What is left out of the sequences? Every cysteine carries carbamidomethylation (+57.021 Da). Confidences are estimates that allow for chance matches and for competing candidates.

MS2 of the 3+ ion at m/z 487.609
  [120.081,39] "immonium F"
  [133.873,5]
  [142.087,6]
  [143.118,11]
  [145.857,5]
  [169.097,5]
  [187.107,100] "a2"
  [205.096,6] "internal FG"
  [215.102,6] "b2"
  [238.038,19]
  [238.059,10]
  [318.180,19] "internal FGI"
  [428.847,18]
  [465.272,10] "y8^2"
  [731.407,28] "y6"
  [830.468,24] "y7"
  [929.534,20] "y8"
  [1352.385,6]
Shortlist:
* DVFGIVVDEAIRK | 90%
Molecular formula: C66H109N17O20
Intensity explained: 75%
Cleavages seen: 4 of 12
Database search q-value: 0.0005

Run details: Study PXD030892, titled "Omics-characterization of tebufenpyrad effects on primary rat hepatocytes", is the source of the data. Sampled organism(s): Rattus norvegicus. The study examines how the pesticide and mitochondrial complex I inhibitor tebufenpyrad affects liver cells using proteomics. Primary rat hepatocytes were exposed for 24 hours to tebufenpyrad or a DMSO solvent control in triplicate, and both cell lysates and culture media (secretome) were analysed. Experimental condition: treatment: vehicle (DMSO); dose: 0 µM (1% DMSO); time: 24 h. Digest: trypsin. Data were collected on Q Exactive.